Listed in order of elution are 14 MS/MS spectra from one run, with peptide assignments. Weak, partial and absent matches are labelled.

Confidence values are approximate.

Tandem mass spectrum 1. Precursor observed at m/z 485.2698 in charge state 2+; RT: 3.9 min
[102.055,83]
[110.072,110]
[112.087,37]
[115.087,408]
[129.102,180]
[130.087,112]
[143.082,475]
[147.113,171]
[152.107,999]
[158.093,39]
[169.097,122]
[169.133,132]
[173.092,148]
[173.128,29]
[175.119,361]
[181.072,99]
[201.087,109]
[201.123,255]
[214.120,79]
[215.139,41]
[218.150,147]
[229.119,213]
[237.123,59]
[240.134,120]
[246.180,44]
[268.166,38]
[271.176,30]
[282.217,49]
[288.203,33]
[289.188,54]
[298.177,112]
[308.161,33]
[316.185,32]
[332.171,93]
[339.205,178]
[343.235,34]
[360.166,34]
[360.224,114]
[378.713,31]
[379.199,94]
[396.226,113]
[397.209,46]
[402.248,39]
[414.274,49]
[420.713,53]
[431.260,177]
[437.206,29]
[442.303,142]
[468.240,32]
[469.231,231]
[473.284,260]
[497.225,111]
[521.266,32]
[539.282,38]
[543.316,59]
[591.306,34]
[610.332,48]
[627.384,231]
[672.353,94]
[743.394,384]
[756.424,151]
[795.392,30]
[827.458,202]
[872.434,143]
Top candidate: AAAEK[+68.0262]AAAAK
Reliability: 0.98
Chemical formula: C42H72N12O14; Error: -4.2 ppm; Share of listed intensity explained: 40%; Bonds covered: 8 of 9; Organism: Escherichia coli; Order not shown by the fragments: none
Ion assignments:
m/z 143.08: b_2
m/z 115.09: a_2
m/z 201.12: y_2-NH3
m/z 627.38: y_6
m/z 827.46: y_8
m/z 129.10: y_1-H2O
m/z 339.21: int. K[+68.0262]AA
m/z 431.26: y_5
m/z 147.11: y_1
m/z 756.42: y_7
m/z 218.15: y_2
m/z 360.22: y_4
m/z 130.09: y_1-NH3
m/z 379.20: int. AEK[+68.0262]-H2O
m/z 102.06: immonium E
m/z 214.12: b_3
m/z 289.19: y_3
m/z 397.21: int. AEK[+68.0262]
m/z 539.28: b_5
m/z 521.27: b_5-H2O
m/z 378.71: y_7^2
m/z 271.18: y_3-H2O

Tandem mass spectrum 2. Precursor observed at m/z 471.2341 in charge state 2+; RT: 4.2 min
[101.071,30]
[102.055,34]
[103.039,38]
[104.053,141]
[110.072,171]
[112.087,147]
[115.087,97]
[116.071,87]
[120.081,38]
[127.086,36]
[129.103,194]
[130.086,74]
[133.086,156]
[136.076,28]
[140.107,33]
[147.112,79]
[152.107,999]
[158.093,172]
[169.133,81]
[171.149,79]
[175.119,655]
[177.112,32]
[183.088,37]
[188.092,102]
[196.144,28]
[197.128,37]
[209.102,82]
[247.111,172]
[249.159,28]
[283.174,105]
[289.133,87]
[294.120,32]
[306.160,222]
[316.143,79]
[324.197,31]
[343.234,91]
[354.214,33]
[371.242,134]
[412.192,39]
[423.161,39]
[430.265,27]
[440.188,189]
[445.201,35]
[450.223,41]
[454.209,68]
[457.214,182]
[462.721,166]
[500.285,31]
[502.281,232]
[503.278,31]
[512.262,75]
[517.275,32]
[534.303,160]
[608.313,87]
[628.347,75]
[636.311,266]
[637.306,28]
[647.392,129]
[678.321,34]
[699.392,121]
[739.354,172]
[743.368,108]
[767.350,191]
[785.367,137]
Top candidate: unidentified

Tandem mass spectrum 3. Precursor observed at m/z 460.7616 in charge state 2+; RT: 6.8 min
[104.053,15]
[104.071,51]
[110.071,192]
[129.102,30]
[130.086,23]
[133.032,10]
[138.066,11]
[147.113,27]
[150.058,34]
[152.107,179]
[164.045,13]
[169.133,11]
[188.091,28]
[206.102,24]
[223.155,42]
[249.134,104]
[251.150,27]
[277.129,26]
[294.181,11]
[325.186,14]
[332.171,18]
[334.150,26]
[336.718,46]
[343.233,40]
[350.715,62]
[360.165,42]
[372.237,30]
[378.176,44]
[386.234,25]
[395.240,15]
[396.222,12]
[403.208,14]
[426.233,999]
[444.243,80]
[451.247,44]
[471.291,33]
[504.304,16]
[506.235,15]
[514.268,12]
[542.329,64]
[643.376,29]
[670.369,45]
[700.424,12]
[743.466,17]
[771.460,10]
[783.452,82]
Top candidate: unidentified

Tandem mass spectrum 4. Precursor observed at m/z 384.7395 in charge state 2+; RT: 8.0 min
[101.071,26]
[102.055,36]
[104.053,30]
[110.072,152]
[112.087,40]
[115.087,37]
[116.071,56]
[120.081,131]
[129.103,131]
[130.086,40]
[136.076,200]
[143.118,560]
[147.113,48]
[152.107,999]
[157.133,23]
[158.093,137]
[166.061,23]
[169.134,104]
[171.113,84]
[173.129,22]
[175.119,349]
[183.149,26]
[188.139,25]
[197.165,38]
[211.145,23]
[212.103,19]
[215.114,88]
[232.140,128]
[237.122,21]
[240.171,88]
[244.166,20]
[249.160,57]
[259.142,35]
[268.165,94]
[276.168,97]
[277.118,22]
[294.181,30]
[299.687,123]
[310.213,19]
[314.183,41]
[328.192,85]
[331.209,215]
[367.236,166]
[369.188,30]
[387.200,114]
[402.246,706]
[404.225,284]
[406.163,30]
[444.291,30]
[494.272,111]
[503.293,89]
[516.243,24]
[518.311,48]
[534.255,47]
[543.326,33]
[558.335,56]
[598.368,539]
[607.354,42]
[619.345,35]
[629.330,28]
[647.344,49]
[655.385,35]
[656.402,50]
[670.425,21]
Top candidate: LPNGVLR
Reliability: 0.55
Ion assignments:
m/z 175.12: y_1
m/z 158.09: y_1-NH3
m/z 328.19: y_6^2
m/z 558.34: y_5
m/z 112.09: immonium R-NH3
m/z 655.39: y_6
m/z 444.29: y_4
m/z 183.15: a_2
m/z 211.15: b_2

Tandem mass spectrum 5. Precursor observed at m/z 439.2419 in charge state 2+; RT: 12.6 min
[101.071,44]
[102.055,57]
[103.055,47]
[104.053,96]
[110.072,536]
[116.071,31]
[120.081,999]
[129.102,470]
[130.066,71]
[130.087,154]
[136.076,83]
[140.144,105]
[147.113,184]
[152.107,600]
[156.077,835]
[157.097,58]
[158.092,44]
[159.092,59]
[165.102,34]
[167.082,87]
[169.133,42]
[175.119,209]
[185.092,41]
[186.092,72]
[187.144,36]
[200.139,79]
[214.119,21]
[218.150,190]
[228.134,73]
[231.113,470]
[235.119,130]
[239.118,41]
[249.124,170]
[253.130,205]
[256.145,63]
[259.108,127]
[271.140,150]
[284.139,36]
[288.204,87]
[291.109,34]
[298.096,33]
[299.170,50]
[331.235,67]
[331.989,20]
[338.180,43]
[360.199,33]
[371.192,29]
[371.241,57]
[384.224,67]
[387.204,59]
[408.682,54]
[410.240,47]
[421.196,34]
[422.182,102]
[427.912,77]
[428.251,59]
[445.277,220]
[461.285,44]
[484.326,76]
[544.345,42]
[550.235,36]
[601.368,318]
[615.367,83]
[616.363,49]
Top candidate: EFGVNLAK
Reliability: 0.98
Chemical formula: C40H64N10O12; Error: -1.4 ppm; Share of listed intensity explained: 40%; Bonds covered: 6 of 7; Organism: Escherichia coli; Order not shown by the fragments: E1-F2
Ion assignments:
m/z 120.08: immonium F
m/z 129.10: y_1-H2O
m/z 601.37: y_6
m/z 445.28: y_4
m/z 218.15: y_2
m/z 147.11: y_1
m/z 249.12: a_2
m/z 130.09: y_1-NH3
m/z 271.14: int. GVN
m/z 259.11: b_2-H2O
m/z 200.14: y_2-H2O
m/z 331.24: y_3
m/z 384.22: int. GVNL
m/z 428.25: y_4-NH3
m/z 102.06: a_1
m/z 299.17: int. NLA
m/z 544.35: y_5

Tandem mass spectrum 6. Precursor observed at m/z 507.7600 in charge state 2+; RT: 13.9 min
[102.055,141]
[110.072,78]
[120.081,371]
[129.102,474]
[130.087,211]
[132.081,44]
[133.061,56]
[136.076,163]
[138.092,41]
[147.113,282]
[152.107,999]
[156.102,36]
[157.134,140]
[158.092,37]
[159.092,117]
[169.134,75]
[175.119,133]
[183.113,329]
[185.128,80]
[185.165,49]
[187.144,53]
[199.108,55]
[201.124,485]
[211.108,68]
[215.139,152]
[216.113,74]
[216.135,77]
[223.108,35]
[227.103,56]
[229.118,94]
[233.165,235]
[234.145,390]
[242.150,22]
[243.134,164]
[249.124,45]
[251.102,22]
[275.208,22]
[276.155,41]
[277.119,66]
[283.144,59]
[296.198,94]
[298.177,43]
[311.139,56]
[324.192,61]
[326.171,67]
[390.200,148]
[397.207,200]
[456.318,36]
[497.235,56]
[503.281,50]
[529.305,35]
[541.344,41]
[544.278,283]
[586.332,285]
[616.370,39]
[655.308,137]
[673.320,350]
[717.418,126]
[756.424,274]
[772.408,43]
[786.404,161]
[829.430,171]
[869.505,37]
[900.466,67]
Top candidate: EVIEFYSK
Reliability: 0.98
Chemical formula: C48H71N9O15; Error: -1.5 ppm; Share of listed intensity explained: 46%; Bonds covered: 6 of 7; Organism: Escherichia coli; Order not shown by the fragments: E1-V2
Ion assignments:
m/z 201.12: a_2
m/z 129.10: y_1-H2O
m/z 234.15: y_2
m/z 120.08: immonium F
m/z 673.32: y_5
m/z 544.28: y_4
m/z 147.11: y_1
m/z 130.09: y_1-NH3
m/z 397.21: y_3
m/z 136.08: immonium Y
m/z 786.40: y_6
m/z 390.20: int. IEF
m/z 102.06: a_1
m/z 655.31: y_5-H2O
m/z 229.12: b_2
m/z 216.14: y_2-H2O
m/z 211.11: b_2-H2O
m/z 324.19: b_3-H2O

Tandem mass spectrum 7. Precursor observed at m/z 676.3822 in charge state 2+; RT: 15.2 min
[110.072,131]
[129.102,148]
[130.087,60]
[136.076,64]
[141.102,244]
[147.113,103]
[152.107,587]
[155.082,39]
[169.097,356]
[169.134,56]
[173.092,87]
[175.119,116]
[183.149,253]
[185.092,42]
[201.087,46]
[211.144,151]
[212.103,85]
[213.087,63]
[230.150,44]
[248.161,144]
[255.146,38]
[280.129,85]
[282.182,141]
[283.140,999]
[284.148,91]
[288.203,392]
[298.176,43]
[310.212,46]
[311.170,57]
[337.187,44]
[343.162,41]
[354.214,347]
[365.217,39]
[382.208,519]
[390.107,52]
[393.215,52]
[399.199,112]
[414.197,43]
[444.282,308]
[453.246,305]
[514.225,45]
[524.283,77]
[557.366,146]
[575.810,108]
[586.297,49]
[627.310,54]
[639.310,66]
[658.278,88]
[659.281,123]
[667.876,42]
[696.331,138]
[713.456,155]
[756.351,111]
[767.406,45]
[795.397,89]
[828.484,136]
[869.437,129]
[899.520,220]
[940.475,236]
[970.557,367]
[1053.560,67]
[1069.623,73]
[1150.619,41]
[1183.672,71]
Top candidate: no peptide assigned

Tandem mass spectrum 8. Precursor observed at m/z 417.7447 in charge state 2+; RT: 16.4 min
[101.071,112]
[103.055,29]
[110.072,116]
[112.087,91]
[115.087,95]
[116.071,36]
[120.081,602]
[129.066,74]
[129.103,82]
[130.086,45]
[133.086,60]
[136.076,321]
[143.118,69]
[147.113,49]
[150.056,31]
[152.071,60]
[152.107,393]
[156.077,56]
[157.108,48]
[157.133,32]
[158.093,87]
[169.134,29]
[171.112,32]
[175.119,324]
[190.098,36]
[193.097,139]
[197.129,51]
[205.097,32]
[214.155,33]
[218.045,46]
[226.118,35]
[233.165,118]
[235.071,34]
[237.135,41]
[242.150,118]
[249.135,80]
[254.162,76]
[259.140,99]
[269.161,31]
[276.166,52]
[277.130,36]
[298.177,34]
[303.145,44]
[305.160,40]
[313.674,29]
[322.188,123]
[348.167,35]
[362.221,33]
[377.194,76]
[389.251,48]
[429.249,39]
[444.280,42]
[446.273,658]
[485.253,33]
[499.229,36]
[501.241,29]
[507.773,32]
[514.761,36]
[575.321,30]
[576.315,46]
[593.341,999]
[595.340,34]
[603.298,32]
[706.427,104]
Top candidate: GAIFGLTR
Reliability: 0.95
Chemical formula: C38H63N11O10; Error: -1.3 ppm; Share of listed intensity explained: 56%; Bonds covered: 6 of 7; Organism: Escherichia coli; Order not shown by the fragments: G1-A2
Ion assignments:
m/z 593.34: y_5
m/z 446.27: y_4
m/z 120.08: immonium F
m/z 175.12: y_1
m/z 242.15: b_3
m/z 101.07: a_2
m/z 706.43: y_6
m/z 259.14: y_2-NH3
m/z 112.09: immonium R-NH3
m/z 158.09: y_1-NH3
m/z 129.07: b_2
m/z 143.12: int. GL-CO
m/z 276.17: y_2
m/z 389.25: y_3
m/z 157.11: y_1-H2O
m/z 576.32: y_5-NH3
m/z 429.25: y_4-NH3
m/z 214.16: a_3
m/z 171.11: int. GL
m/z 205.10: int. FG

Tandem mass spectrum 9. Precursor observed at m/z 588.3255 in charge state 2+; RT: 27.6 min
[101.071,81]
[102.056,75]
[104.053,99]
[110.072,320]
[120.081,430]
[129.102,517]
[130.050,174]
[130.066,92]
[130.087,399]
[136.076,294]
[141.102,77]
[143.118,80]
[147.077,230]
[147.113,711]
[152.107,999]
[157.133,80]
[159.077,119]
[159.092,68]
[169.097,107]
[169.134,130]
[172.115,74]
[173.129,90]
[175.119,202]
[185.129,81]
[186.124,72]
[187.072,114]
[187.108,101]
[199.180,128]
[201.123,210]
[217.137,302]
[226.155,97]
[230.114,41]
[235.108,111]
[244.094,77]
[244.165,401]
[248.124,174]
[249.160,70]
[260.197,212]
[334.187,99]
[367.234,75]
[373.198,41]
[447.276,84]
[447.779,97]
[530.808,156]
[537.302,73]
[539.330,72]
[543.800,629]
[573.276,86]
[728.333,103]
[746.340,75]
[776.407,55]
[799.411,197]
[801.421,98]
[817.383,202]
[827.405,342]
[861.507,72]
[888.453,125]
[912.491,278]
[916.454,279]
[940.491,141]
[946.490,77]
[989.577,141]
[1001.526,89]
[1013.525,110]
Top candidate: not identified

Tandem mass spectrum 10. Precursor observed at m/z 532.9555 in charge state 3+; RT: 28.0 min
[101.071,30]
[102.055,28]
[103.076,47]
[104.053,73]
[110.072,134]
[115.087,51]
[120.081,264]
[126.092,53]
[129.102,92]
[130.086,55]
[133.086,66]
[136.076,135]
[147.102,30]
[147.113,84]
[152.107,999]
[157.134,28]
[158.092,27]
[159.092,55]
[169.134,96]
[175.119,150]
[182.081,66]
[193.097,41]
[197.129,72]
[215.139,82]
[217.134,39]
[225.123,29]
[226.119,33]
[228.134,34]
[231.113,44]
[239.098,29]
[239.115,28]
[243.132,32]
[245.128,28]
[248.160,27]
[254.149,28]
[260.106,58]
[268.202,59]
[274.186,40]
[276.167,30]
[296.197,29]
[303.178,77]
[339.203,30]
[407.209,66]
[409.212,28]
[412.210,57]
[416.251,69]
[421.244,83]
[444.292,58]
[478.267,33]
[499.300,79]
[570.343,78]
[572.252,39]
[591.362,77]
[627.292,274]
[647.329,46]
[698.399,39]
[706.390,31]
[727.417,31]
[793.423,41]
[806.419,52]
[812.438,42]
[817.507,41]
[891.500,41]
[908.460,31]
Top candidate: EIMQVALNQAK[+68.0262]GAR
Reliability: 0.90
Chemical formula: C68H117N21O21S; Error: -0.4 ppm; Share of listed intensity explained: 16%; Bonds covered: 7 of 13; Organism: Escherichia coli; Order not shown by the fragments: E1-I2, M3-L7, G12-A13
Ion assignments:
m/z 175.12: y_1
m/z 215.14: a_2
m/z 499.30: y_4
m/z 570.34: y_5
m/z 303.18: y_3
m/z 104.05: immonium M
m/z 812.44: y_7
m/z 698.40: y_6
m/z 243.13: b_2
m/z 101.07: immonium Q
m/z 225.12: b_2-H2O
m/z 102.06: a_1
m/z 158.09: y_1-NH3

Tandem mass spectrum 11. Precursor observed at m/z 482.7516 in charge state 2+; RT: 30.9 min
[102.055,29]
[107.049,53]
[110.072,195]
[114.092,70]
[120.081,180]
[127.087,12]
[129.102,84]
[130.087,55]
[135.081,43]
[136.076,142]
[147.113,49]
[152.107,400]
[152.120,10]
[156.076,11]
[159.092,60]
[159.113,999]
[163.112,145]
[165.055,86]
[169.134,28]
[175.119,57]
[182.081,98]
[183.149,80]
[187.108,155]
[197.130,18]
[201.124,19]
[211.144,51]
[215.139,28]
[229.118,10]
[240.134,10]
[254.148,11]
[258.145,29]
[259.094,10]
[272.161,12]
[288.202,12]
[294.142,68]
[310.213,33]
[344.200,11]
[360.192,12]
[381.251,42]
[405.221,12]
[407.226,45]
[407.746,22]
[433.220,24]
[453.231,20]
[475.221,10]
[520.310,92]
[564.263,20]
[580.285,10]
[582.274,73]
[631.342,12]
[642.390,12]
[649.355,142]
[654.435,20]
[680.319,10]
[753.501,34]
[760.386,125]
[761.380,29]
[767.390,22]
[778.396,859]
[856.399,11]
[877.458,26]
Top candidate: LDESSKTGK
Reliability: 0.45
Ion assignments:
m/z 187.11: y_2-NH3
m/z 520.31: y_5
m/z 129.10: y_1-H2O
m/z 130.09: y_1-NH3
m/z 147.11: y_1
m/z 761.38: b_7
m/z 102.06: immonium E
m/z 201.12: a_2
m/z 229.12: b_2

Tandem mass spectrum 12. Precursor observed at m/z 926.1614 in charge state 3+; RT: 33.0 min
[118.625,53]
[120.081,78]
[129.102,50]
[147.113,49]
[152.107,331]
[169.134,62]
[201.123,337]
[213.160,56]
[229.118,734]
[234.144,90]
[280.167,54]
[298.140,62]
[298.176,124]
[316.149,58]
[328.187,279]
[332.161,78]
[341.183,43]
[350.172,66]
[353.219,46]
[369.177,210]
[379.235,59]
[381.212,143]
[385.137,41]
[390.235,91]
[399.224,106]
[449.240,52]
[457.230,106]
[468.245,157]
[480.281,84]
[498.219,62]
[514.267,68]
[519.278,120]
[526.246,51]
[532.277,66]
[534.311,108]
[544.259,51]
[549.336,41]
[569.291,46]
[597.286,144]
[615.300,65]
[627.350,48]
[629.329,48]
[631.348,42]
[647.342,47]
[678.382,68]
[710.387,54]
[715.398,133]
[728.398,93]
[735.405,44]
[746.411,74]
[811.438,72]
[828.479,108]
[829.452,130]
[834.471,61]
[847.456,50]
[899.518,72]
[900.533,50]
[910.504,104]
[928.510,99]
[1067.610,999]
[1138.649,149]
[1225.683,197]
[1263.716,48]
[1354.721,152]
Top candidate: unidentified

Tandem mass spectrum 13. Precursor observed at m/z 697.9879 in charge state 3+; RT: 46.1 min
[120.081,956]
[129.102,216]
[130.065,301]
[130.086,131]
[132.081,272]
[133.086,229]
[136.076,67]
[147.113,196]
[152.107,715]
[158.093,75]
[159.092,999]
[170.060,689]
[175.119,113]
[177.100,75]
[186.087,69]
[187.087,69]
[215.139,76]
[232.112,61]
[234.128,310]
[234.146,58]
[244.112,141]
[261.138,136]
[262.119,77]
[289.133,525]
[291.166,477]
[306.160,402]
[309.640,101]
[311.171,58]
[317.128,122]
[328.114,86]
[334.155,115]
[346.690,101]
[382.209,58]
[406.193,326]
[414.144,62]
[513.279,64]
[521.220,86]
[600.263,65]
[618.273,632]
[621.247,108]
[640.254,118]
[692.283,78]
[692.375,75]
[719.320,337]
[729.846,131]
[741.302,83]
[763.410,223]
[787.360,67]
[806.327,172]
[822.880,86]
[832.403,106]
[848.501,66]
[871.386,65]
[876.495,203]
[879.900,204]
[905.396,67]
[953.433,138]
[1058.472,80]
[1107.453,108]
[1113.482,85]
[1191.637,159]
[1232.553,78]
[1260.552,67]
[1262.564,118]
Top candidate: no peptide assigned

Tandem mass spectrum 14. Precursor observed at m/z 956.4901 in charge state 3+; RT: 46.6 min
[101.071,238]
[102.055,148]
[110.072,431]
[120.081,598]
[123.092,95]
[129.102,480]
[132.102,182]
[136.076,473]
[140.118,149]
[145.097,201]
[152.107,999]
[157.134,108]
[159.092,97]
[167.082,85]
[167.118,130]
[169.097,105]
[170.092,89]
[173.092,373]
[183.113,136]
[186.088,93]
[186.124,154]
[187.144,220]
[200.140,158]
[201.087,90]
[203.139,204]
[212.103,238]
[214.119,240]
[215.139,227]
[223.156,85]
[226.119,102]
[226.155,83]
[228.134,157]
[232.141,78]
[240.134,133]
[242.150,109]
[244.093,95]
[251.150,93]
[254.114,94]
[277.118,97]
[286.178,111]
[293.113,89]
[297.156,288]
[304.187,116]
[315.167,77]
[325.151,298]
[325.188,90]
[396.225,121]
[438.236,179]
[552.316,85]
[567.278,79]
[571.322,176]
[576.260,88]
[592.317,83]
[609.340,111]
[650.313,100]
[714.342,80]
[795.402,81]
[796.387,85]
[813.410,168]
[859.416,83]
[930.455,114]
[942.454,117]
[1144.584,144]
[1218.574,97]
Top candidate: TLAEGQNVEFEIQDGQK[+68.0262]GPAAVNVTAI
Reliability: 0.90
Chemical formula: C125H199N33O44; Error: +4.7 ppm; Share of listed intensity explained: 32%; Bonds covered: 9 of 26; Organism: Escherichia coli; Order not shown by the fragments: T1-L2, E4-N7, F10-E11, I12-V24
Ion assignments:
m/z 120.08: immonium F
m/z 297.16: int. GPAA
m/z 101.07: immonium Q
m/z 215.14: b_2
m/z 187.14: a_2
m/z 203.14: y_2
m/z 132.10: y_1
m/z 813.41: b_8
m/z 102.06: immonium E
m/z 240.13: int. PAA
m/z 942.45: b_9
m/z 304.19: y_3
m/z 286.18: b_3
m/z 242.15: int. AAV
m/z 226.12: int. GPA
m/z 1218.57: b_11
m/z 796.39: b_8-NH3
m/z 552.32: int. PAAVNV
m/z 795.40: b_8-H2O
m/z 714.34: b_7
m/z 315.17: int. NVT

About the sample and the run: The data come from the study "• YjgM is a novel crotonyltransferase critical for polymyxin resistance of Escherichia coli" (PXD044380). The analysed material came from Escherichia coli. Sample conditions: material: whole-cell protein; genotype: wild type; extract: crotonyl-lysine peptide enrichment. Protease for the digest: trypsin. Acquired on Q Exactive with HCD.